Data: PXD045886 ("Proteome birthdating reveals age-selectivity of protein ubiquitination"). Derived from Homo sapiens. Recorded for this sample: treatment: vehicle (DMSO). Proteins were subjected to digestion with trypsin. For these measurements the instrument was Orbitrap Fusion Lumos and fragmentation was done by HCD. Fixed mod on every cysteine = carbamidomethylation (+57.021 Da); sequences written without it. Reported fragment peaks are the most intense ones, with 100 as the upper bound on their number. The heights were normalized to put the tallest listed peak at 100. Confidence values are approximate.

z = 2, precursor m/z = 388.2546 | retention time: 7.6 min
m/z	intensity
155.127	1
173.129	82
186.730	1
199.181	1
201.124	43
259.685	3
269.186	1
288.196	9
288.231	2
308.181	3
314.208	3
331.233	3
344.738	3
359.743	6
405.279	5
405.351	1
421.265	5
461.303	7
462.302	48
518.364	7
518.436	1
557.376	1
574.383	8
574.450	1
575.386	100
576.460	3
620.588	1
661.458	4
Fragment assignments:
y1 +K[Label:13C(6)15N(2)] 155.127
y3 +NK[Label:13C(6)15N(2)] 405.279
y4 +G 462.302
y5 +L 575.386
y5++ 288.196
y6++ +I 344.738
b2 +SI 201.124
b3 +L 314.208
a2 173.129
internal-GNK[Label:13C(6)15N(2)] 308.181
internal-LGNK[Label:13C(6)15N(2)] 421.265
ID: SILGNK[Label:13C(6)15N(2)]K[Label:13C(6)15N(2)] (99%)
Modifications: a heavy SILAC label on K6 and a heavy SILAC label on K7; Chemical formula: C21[13C]12H62N6[15N]4O10; Mass error: +1.6 ppm; Intensity explained: 85%; Bond coverage: 5 of 6; Protein match: Zinc finger protein 132 (ZNF132, P52740); Location: 277-283; Protein's organism: Homo sapiens